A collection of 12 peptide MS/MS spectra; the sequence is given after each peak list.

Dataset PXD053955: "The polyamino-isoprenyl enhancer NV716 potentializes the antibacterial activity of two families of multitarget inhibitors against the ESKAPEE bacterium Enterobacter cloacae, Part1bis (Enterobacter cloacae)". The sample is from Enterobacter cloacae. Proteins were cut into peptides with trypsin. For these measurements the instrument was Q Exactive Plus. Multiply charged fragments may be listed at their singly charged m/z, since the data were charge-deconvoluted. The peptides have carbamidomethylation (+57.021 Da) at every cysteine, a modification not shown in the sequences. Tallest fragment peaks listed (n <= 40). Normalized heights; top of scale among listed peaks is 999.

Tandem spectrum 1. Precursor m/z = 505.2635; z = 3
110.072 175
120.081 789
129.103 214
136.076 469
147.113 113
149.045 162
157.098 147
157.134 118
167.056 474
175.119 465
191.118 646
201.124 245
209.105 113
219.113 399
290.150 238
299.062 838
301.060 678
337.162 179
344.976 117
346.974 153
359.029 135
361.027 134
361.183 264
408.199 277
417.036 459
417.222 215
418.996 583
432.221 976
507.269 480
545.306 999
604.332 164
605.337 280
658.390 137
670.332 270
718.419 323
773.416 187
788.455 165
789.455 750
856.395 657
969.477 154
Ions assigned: 175.12 -> y1+ +R | 290.15 -> y2+ +D | 361.18 -> y3+ +A | 432.22 -> y4+ +A | 545.31 -> y5+ +L | 658.39 -> y6+ +I | 773.42 -> y7+ +D | 209.11 -> b2+ +AH | 337.16 -> b3+ +Q | 408.20 -> b4+ +A | 507.27 -> b5+ +V | 670.33 -> b6+ +Y | 856.40 -> b8+ +AD | 969.48 -> b9+ +I | 110.07 -> imm H | 136.08 -> imm Y
Matches:
1. AHQAVYADILAADR, near certain
Mods: none
Stretches of unproven order: A1-H2

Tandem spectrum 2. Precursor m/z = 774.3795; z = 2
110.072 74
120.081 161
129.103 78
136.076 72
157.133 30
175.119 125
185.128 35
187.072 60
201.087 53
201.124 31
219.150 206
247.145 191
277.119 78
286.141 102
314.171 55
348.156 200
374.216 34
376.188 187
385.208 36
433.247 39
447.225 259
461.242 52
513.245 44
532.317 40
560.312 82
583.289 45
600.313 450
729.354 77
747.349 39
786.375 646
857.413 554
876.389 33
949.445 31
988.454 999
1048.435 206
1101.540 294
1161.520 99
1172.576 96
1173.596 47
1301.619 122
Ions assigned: 175.12 -> y1+ +R | 374.22 -> y3+ +QA | 600.31 -> y5+ +PE | 729.35 -> y6+ +E | 786.38 -> y7+ +G | 857.41 -> y8+ +A | 988.45 -> y9+ +M | 1101.54 -> y10+ +I | 1172.58 -> y11+ +A | 1301.62 -> y12+ +E | 247.15 -> b2+ +VF | 376.19 -> b3+ +E | 447.23 -> b4+ +A | 560.31 -> b5+ +I | 583.29 -> y5-NH3+ | 219.15 -> a2+ | 532.32 -> a5+ | 157.13 -> internal AI-CO | 185.13 -> internal AI | 187.07 -> internal GE | 201.09 -> internal EA | 277.12 -> internal FE | 314.17 -> internal EAI | 348.16 -> internal FEA | 461.24 -> internal FEAI | 120.08 -> imm F
Matches:
1. VFEAIMAGEPEQAR, near certain
Mods: none
Stretches of unproven order: V1-F2, P10-E11, Q12-A13

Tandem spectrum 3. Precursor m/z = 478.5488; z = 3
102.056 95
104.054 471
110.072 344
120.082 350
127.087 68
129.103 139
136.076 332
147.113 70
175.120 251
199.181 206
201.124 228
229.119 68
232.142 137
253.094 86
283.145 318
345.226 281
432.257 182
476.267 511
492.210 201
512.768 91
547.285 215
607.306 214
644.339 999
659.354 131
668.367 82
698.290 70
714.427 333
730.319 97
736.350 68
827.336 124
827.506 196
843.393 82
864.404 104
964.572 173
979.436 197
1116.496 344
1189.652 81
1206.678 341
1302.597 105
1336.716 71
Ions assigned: 175.12 -> y1+ +R | 232.14 -> y2+ +G | 345.23 -> y3+ +I | 476.27 -> y4+ +M | 607.31 -> y5+ +M | 736.35 -> y6+ +E | 864.40 -> y7+ +Q | 979.44 -> y8+ +D | 1116.50 -> y9+ +H | 1302.60 -> y11+ +SV | 698.29 -> b6+ | 827.34 -> b7+ +E | 102.06 -> imm E | 104.05 -> imm M | 110.07 -> imm H
Matches:
1. MSVHDQEMMIGR, near certain
Mods: none
Stretches of unproven order: S2-V3

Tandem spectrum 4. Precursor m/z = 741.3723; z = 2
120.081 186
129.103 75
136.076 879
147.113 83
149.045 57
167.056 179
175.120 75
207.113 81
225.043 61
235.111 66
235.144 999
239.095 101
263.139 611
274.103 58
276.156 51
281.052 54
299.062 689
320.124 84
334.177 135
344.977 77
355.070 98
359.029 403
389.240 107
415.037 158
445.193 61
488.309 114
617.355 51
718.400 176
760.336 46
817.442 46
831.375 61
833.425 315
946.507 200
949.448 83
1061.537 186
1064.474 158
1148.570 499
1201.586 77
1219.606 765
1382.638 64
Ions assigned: 147.11 -> y1+ +K | 276.16 -> y2+ +E | 389.24 -> y3+ +L | 488.31 -> y4+ +V | 617.36 -> y5+ +E | 718.40 -> y6+ +T | 833.43 -> y7+ +D | 946.51 -> y8+ +I | 1061.54 -> y9+ +D | 1148.57 -> y10+ +S | 1219.61 -> y11+ +A | 263.14 -> b2+ +VY | 334.18 -> b3+ +A | 129.10 -> y1-H2O+ | 1201.59 -> y11-H2O+ | 235.14 -> a2+ | 274.10 -> internal ASD | 445.19 -> internal DIDT | 136.08 -> imm Y
Matches:
1. VYASDIDTEVLEK, near certain
Mods: none
Stretches of unproven order: V1-Y2

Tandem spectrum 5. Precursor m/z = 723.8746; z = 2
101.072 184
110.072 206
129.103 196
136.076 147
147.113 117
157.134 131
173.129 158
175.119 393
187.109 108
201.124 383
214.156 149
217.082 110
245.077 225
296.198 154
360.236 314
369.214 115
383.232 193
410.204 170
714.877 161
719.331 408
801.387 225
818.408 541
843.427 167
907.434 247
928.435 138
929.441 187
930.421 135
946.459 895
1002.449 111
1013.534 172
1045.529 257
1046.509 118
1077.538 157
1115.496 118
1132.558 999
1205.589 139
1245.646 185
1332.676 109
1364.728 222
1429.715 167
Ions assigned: 175.12 -> y1+ +R | 907.43 -> y7+ | 1077.54 -> y9+ +GL | 1205.59 -> y10+ +Q | 843.43 -> y7-CH4SO+ | 1013.53 -> y9-CH4SO+ | 410.20 -> b4-NH3+ | 101.07 -> a1+ | 214.16 -> a2+ | 714.88 -> prec-H2O++
Matches:
1. QLQGLSM[Oxidation]EQLQR, very likely
Mods: oxidation on M7
Stretches of unproven order: Q1-L2, G4-L5, S6-Q11

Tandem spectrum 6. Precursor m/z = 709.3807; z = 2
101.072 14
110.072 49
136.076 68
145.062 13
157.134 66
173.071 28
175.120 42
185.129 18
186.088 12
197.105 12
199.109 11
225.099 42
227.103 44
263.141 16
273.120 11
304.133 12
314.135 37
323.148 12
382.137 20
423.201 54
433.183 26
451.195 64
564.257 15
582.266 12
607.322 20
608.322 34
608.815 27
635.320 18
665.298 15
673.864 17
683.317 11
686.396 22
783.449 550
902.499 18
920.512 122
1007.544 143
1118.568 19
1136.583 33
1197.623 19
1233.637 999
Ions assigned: 175.12 -> y1+ +R | 686.40 -> y6+ | 783.45 -> y7+ +P | 920.51 -> y8+ +H | 1007.54 -> y9+ +S | 1136.58 -> y10+ +E | 1233.64 -> y11+ +P | 673.86 -> y12++ +L | 185.13 -> b2+ +AL | 635.32 -> b6+ | 1118.57 -> y10-H2O+ | 608.32 -> y11-H2O++ | 608.82 -> y11-NH3++ | 157.13 -> a2+ | 607.32 -> a6+ | 197.11 -> internal SH-CO | 199.11 -> internal PE-CO | 225.10 -> internal SH | 227.10 -> internal PE | 314.14 -> internal PES | 451.20 -> internal PESH | 101.07 -> imm Q | 110.07 -> imm H
Matches:
1. ALPESHPAQQALR, near certain
Mods: none
Stretches of unproven order: A8-L12

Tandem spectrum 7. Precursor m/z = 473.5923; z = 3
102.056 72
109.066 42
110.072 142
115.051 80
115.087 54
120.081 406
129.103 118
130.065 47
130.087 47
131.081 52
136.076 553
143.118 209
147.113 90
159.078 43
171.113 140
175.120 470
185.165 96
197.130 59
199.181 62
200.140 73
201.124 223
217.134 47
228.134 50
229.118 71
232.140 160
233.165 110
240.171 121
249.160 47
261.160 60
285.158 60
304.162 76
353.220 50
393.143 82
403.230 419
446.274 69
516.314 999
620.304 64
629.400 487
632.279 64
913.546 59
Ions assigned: 175.12 -> y1+ +R | 304.16 -> y2+ +E | 403.23 -> y3+ +V | 516.31 -> y4+ +L | 629.40 -> y5+ +I | 913.55 -> y8+ +NGL | 115.05 -> b2+ +GG | 393.14 -> b4+ +YD | 143.12 -> internal GL-CO | 171.11 -> internal GL | 200.14 -> internal IN-CO | 201.12 -> internal DI-CO | 228.13 -> internal IN | 229.12 -> internal DI | 285.16 -> internal ING | 102.06 -> imm E | 136.08 -> imm Y
Matches:
1. GGYDINGLILVER, near certain
Mods: none
Stretches of unproven order: Y3-D4, N6-L8

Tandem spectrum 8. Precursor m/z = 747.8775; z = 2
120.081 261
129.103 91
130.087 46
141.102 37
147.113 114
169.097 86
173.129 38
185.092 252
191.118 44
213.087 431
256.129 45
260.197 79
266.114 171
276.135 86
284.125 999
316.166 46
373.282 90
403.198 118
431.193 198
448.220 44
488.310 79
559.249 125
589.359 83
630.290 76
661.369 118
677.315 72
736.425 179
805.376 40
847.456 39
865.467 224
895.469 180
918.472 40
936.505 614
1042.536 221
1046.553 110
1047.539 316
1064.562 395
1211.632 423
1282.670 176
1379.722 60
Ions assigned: 147.11 -> y1+ +K | 260.20 -> y2+ +L | 373.28 -> y3+ +L | 488.31 -> y4+ +D | 589.36 -> y5+ +T | 736.43 -> y6+ +F | 865.47 -> y7+ +E | 936.51 -> y8+ +A | 1064.56 -> y9+ +Q | 1211.63 -> y10+ +F | 1282.67 -> y11+ +A | 1379.72 -> y12+ +P | 213.09 -> b2+ +DP | 284.13 -> b3+ +A | 431.19 -> b4+ +F | 559.25 -> b5+ +Q | 630.29 -> b6+ +A | 129.10 -> y1-H2O+ | 130.09 -> y1-NH3+ | 847.46 -> y7-H2O+ | 1046.55 -> y9-H2O+ | 1047.54 -> y9-NH3+ | 266.11 -> b3-H2O+ | 185.09 -> a2+ | 256.13 -> a3+ | 403.20 -> a4+ | 141.10 -> internal PA-CO | 169.10 -> internal PA | 276.14 -> internal FQ | 316.17 -> internal PAF | 120.08 -> imm F
Matches:
1. DPAFQAEFTDLLK, near certain
Mods: none
Stretches of unproven order: none

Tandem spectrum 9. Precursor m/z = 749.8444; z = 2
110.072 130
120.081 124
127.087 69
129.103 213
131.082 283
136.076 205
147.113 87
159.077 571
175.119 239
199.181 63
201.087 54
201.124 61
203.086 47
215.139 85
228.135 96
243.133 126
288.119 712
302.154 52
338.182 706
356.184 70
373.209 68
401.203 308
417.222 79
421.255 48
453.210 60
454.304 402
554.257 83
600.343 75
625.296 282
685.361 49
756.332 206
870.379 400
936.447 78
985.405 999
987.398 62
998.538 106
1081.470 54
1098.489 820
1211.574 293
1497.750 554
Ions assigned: 175.12 -> y1+ +R | 338.18 -> y2+ +Y | 453.21 -> y3+ +D | 554.26 -> y4+ +T | 625.30 -> y5+ +A | 756.33 -> y6+ +M | 870.38 -> y7+ +N | 985.41 -> y8+ +D | 1098.49 -> y9+ +L | 1211.57 -> y10+ +L | 159.08 -> b2+ +SA | 288.12 -> b3+ +E | 401.20 -> b4+ +L | 1081.47 -> y9-NH3+ | 131.08 -> a2+ | 373.21 -> a4+ | 201.09 -> internal AE | 203.09 -> internal MA | 215.14 -> internal EL-CO | 243.13 -> internal EL | 136.08 -> imm Y
Matches:
1. SAELLDNMATDYR, near certain
Mods: none
Stretches of unproven order: S1-A2

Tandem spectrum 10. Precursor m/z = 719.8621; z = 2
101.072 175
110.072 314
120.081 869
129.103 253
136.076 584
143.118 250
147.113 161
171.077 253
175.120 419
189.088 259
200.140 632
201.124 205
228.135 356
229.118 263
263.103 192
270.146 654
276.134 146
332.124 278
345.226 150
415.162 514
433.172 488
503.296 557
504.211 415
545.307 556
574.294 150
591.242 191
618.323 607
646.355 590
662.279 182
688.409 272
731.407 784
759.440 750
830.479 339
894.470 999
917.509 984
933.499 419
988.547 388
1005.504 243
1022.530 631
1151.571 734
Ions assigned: 175.12 -> y1+ +R | 503.30 -> y4+ +TLN | 618.32 -> y5+ +D | 731.41 -> y6+ +L | 894.47 -> y7+ +Y | 1022.53 -> y8+ +Q | 1151.57 -> y9+ +E | 189.09 -> b2+ +ST | 1005.50 -> y8-NH3+ | 171.08 -> b2-H2O+ | 270.15 -> b3-H2O+ | 101.07 -> imm Q | 136.08 -> imm Y
Matches:
1. STVEQYLDTLNR, near certain
Mods: none
Stretches of unproven order: S1-T2, T9-N11

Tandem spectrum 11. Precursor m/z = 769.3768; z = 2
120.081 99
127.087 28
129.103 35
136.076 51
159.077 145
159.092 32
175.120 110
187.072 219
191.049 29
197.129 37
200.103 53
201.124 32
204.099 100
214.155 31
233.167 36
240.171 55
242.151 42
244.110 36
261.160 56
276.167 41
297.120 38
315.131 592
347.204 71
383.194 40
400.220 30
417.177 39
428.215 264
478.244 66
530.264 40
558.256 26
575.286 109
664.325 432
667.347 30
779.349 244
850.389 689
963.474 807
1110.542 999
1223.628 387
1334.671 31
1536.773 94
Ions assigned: 175.12 -> y1+ +R | 276.17 -> y2+ +T | 347.20 -> y3+ +A | 478.24 -> y4+ +M | 664.33 -> y5+ +W | 779.35 -> y6+ +D | 850.39 -> y7+ +A | 963.47 -> y8+ +I | 1110.54 -> y9+ +F | 1223.63 -> y10+ +L | 187.07 -> b2+ +DA | 315.13 -> b3+ +Q | 428.22 -> b4+ +L | 575.29 -> b5+ +F | 1334.67 -> y11-NH3+ | 667.35 -> y11-H2O++ | 297.12 -> b3-H2O+ | 558.26 -> b5-NH3+ | 159.08 -> a2+ | 400.22 -> a4+ | 200.10 -> internal AQ | 214.16 -> internal QL-CO | 233.17 -> internal LF-CO | 242.15 -> internal QL | 261.16 -> internal LF | 120.08 -> imm F | 159.09 -> imm W
Matches:
1. DAQLFIADWMATR, near certain
Mods: none
Stretches of unproven order: D1-A2

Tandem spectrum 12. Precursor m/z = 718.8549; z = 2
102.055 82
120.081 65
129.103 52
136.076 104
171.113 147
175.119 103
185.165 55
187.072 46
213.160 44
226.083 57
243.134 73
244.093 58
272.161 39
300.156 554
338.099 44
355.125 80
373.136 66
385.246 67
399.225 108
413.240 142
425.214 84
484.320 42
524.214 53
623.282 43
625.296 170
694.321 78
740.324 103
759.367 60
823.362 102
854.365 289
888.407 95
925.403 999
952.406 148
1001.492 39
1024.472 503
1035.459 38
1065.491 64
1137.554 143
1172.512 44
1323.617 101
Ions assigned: 175.12 -> y1+ +R | 425.21 -> y3+ +SY | 625.30 -> y5+ +AE | 740.32 -> y6+ +D | 854.37 -> y7+ +N | 925.40 -> y8+ +A | 1024.47 -> y9+ +V | 1137.55 -> y10+ +L | 1323.62 -> y12+ +GE | 171.11 -> b2+ +IG | 300.16 -> b3+ +E | 413.24 -> b4+ +L | 272.16 -> a3+ | 385.25 -> a4+ | 185.17 -> internal LV-CO | 187.07 -> internal GE | 213.16 -> internal LV | 243.13 -> internal EL | 399.23 -> internal GELV | 102.06 -> imm E | 136.08 -> imm Y
Matches:
1. IGELVANDAESYR, near certain
Mods: none
Stretches of unproven order: A9-E10, S11-Y12